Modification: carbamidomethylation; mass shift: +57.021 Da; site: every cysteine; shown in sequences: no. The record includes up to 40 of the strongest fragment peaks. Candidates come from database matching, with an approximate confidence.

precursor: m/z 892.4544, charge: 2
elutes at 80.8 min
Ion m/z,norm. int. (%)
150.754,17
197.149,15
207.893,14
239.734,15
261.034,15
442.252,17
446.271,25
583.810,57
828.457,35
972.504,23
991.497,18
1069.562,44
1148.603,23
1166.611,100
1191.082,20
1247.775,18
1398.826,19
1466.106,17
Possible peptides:
  IGSVTCPPGSPLGDGLTR | 0.90
Monoisotopic mass: 1782.8934 Da
Mass error: +0.5 ppm
Bonds covered: 5 of 17
Organism: Sparus aurata
Order not fixed by the main ion series: I1-C6, G9-S10, P11-D14, G15-R18
Assigned peaks:
y4 446.271
y12++ 583.810
y8 828.457
y10 972.504
y11 1069.562
y12-H2O 1148.603
y12 1166.611

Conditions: Sample from Sparus aurata. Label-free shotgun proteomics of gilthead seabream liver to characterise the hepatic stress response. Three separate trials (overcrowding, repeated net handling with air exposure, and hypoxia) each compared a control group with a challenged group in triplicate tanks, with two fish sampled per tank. Conditions of this sample: material: liver; trial: net handling; time: 45 days. Digestion protease: trypsin. The peptides were measured on Q Exactive.